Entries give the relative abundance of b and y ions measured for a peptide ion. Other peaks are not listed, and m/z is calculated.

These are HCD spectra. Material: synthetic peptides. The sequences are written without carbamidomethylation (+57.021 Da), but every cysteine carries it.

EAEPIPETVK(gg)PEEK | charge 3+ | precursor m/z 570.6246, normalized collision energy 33
147.11 5 y1
201.09 14 b2
251.63 2 y4 2+
276.16 12 y2
330.13 4 b3
372.70 4 y5 2+
405.20 2 y3
422.23 2 y6 2+
472.76 2 y7 2+
502.25 72 y4
540.27 5 b5
585.80 100 y9 2+
642.35 3 y10 2+
690.87 2 y11 2+
744.39 33 y5
766.36 1 b7
843.46 12 y6
944.50 34 y7
1073.55 13 y8
1170.60 39 y9

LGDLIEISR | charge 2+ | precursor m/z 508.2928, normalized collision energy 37
171.11 20 b2
175.12 19 y1
262.15 12 y2
286.14 100 b3
375.24 31 y3
399.22 10 b4
504.28 77 y4
617.36 79 y5
730.45 39 y6
845.47 28 y7
902.49 60 y8

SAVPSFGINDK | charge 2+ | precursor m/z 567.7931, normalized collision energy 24
159.08 16 b2
258.14 22 b3
439.22 100 y8 2+
488.76 18 y9 2+
489.27 5 y4
546.29 3 y5
693.36 3 y6
780.39 4 y7
877.44 80 y8
976.51 2 y9

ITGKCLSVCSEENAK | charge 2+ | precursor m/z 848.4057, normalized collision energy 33
147.11 22 y1
215.14 17 b2
218.15 20 y2
332.19 28 y3
461.24 28 y4
560.29 40 b5
590.28 11 y5
673.37 13 b6
677.31 29 y6
741.34 22 y13 2+
791.86 17 y14 2+
837.34 57 y7
936.41 42 y8
1023.44 100 y9
1136.53 53 y10
1296.56 67 y11

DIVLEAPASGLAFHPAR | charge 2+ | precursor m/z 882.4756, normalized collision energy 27
175.12 6 y1
229.12 23 b2
328.19 42 b3
343.21 18 y3
441.27 19 b4
480.27 7 y4
562.30 17 y11 2+
570.31 23 b5
597.82 10 y12 2+
627.34 4 y5
641.35 17 b6
662.34 8 y13 2+
698.37 4 y6
718.89 12 y14 2+
768.42 14 y15 2+
809.44 2 b8
811.46 2 y7
824.96 3 y16 2+
868.48 9 y8
955.51 6 y9
1026.55 4 y10
1123.60 100 y11
1194.64 28 y12
1323.68 13 y13
1421.74 2 b14
1436.76 6 y14

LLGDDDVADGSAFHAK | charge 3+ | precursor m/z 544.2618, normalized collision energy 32
147.11 4 y1
218.15 12 y2
227.18 27 b2
284.20 3 b3
287.16 2 y5 2+
330.68 3 y6 2+
355.21 29 y3
359.19 6 y7 2+
399.22 3 b4
416.70 5 y8 2+
452.22 5 y9 2+
501.75 3 y10 2+
502.28 18 y4
514.25 5 b5
559.27 3 y11 2+
573.31 17 y5
616.78 4 y12 2+
629.28 20 b6
660.35 14 y6
674.29 3 y13 2+
702.80 21 y14 2+
717.37 54 y7
728.35 8 b7
759.35 11 y15 2+
799.38 1 b8
832.39 66 y8
903.43 100 y9
1002.50 14 y10
1117.53 5 y11
1232.55 2 y12

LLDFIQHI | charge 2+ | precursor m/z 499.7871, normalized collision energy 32
132.10 17 y1
227.18 31 b2
269.16 86 y2
342.20 17 b3
397.22 22 y3
489.27 3 b4
510.30 13 y4
657.37 25 y5
772.40 100 y6
885.48 28 y7

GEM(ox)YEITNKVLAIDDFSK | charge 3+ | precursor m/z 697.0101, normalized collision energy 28
147.11 7 y1
187.07 29 b2
234.14 14 y2
334.11 42 b3
362.68 3 y6 2+
381.21 21 y3
454.74 4 y8 2+
496.24 19 y4
497.17 6 b4
541.74 10 b9 2+
568.32 5 y10 2+
591.28 7 b10 2+
611.27 38 y5
625.34 7 y11 2+
626.21 15 b5
647.82 3 b11 2+
675.87 23 y12 2+
683.34 3 b12 2+
724.35 50 y6
732.41 27 y13 2+
739.30 14 b6
795.39 100 y7
796.93 32 y14 2+
840.34 5 b7
878.46 50 y15 2+
908.47 89 y8
951.98 26 y16 2+
954.39 4 b8
1007.54 20 y9
1082.48 6 b9
1135.64 3 y10
1181.55 14 b10
1249.68 3 y11
1294.63 2 b11
1350.73 3 y12
1365.67 2 b12

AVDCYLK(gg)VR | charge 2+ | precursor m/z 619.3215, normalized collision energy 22
171.11 27 b2
175.12 24 y1
274.19 23 y2
286.14 17 b3
446.17 10 b4
476.76 20 y6 2+
516.33 36 y3
534.27 100 y7 2+
583.80 11 y8 2+
609.23 12 b5
629.41 45 y4
722.32 12 b6
792.47 43 y5
952.50 27 y6
964.46 19 b7
1063.52 19 b8
1067.53 78 y7

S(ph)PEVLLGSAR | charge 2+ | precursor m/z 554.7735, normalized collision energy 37
175.12 19 y1
246.16 3 y2
265.06 8 b2
333.19 4 y3
390.21 37 y4
394.10 15 b3
471.27 2 y9 2+
493.17 2 b4
503.29 47 y5
616.38 71 y6
715.45 100 y7
844.49 18 y8
941.54 3 y9

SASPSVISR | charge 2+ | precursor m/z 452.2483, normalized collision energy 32
159.08 59 b2
175.12 51 y1
246.11 12 b3
262.15 10 y2
329.70 58 y6 2+
373.21 5 y7 2+
375.24 36 y3
474.30 37 y4
561.34 89 y5
658.39 100 y6
745.42 43 y7
816.46 2 y8

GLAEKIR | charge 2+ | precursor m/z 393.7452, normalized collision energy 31
171.11 23 b2
175.12 14 y1
242.15 6 b3
288.20 10 y2
308.69 19 y5 2+
365.23 7 y6 2+
416.30 31 y3
545.34 38 y4
616.38 100 y5

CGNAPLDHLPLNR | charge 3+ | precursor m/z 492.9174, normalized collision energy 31
175.12 8 y1
218.06 12 b2
250.15 6 y4 2+
289.16 3 y2
332.10 16 b3
375.22 6 y6 2+
402.25 3 y3
403.14 12 b4
432.74 7 y7 2+
433.18 8 b8 2+
489.28 6 y8 2+
499.30 100 y4
537.81 49 y9 2+
573.32 18 y10 2+
612.38 18 y5
630.35 9 y11 2+
658.86 14 y12 2+
728.30 5 b7
749.44 8 y6
864.47 8 y7
977.55 3 y8
1074.61 4 y9

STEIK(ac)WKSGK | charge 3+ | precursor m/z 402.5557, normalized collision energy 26
147.11 15 y1
189.09 43 b2
204.13 14 y2
210.13 1 y4 2+
291.17 57 y3
303.17 4 y5 2+
318.13 3 b3
388.23 81 y6 2+
419.26 39 y4
431.21 1 b4
444.77 100 y7 2+
509.29 66 y8 2+
530.28 3 b9 2+
559.81 46 y9 2+
605.34 95 y5
775.45 79 y6
888.53 17 y7